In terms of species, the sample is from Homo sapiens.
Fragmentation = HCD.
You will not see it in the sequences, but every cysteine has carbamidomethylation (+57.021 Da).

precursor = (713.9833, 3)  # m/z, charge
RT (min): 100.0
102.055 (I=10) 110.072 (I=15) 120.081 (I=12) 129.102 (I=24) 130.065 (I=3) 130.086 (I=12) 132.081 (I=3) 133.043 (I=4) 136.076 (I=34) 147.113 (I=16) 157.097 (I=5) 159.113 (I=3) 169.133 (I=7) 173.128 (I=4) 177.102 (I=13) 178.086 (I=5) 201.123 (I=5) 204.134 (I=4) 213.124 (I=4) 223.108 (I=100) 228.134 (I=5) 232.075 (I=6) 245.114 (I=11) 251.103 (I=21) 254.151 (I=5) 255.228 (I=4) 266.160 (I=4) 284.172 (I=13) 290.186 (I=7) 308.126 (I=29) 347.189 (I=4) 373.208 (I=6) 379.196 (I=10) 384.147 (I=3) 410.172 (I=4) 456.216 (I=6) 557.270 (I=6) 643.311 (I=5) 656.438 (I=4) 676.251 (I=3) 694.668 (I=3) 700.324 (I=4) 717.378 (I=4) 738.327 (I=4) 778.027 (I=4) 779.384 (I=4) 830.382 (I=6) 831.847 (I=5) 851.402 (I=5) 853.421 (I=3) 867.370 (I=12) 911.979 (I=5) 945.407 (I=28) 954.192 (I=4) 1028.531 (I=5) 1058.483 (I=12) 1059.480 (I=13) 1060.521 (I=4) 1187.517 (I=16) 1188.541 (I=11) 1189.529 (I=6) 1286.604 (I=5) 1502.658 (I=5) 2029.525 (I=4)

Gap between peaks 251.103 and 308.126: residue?
Gap 57.023: glycine (G), residue mass 57.021.

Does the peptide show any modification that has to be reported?
Nope.

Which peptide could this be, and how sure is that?
SYGVACSEVEIDCLTGDHK
Match confidence: very strong, 99%
Runners-up: none

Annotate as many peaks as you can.
102.055: E immonium
110.072: H immonium
129.102: y1-H2O
130.086: y1-NH3
133.043: C(cam) immonium
136.076: Y immonium
147.113: y1
157.097: GV internal
223.108: a2
228.134: GVA internal
232.075: AC internal
251.103: b2
266.160: y2-H2O
284.172: y2
308.126: b3
456.216: y4
557.270: y5
830.382: y7
831.847: y14^2
867.370: y15^2
945.407: y8
1058.483: y9
1059.480: y9 13C
1187.517: y10
1286.604: y11
1502.658: y13

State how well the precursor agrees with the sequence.
Calc. m/z 713.9822, error +1.5 ppm.